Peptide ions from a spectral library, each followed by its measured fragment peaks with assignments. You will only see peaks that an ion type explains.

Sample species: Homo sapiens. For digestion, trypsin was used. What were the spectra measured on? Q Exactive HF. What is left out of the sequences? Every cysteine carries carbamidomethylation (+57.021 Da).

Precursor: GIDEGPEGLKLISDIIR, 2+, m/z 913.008
143.118 552 a2
171.113 381 b2
175.119 523 y1
245.077 354 int. DE
284.122 360 int. EGP
286.138 297 b3
302.097 165 int. DEG
401.288 719 y3
603.345 644 y5
677.402 531 y12²⁺
705.921 798 y13²⁺
716.430 630 y6
761.440 298 y14-H2O²⁺
770.434 503 y14²⁺
827.951 656 y15²⁺
829.516 999 y7
903.997 103 parent-H2O²⁺
957.600 782 y8
1070.692 109 y9
1127.717 615 y10
1353.799 461 y12
1410.824 327 y13
Match probability: 0.99

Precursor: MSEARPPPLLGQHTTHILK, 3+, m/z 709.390
104.053 171 imm(M)
110.071 682 imm(H)
129.102 999 y1-H2O
130.086 541 y1-NH3
147.113 740 y1
239.111 144 int. HT
260.197 772 y2
336.659 194 b6²⁺
373.281 127 y3
385.186 873 b7²⁺
425.251 194 y7²⁺
433.714 197 b8²⁺
510.336 119 y4
575.255 628 b5
593.686 146 y16³⁺
703.379 161 parent-H2O³⁺
712.433 411 y6
758.394 149 b14²⁺
776.449 134 y14²⁺
799.902 210 b15-H2O²⁺
808.913 208 b15²⁺
868.432 249 b16-H2O²⁺
868.945 253 b16-NH3²⁺
877.432 544 b16²⁺
924.985 143 b17-H2O²⁺
933.979 409 b17²⁺
951.508 139 a9
979.490 614 b9
1034.575 204 y9
1277.656 390 b12
Match probability: 0.99

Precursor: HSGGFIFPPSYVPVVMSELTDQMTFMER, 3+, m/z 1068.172
110.071 47 imm(H)
120.081 121 imm(F)
136.076 247 imm(Y)
169.134 263 int. VP-CO
175.119 435 y1
197.128 498 int. VP
225.098 46 b2
231.115 46 int. VM
296.196 487 int. VPV
304.160 141 y2
435.202 364 y3
445.205 60 int. PPSY
486.211 52 b5
544.275 306 int. PPSYV
571.295 49 a6
582.269 294 y4
586.779 137 b11-H2O²⁺
599.292 270 b6
645.315 141 b12²⁺
683.315 324 y5
693.839 50 b13²⁺
694.345 69 b13²⁺ M+1
718.365 175 a7
728.351 146 b7-H2O
746.360 999 b7
814.353 204 y6
925.390 74 y7-NH3
942.420 310 y7
1009.489 65 b10-H2O
1057.440 351 y8
1158.492 462 y9
1190.552 204 b11
1191.565 217 b11 M+1
1271.569 272 y10
1289.632 586 b12
1400.593 71 y11
1485.734 66 b14
1487.646 172 y12
1913.869 72 y16
Match probability: 0.99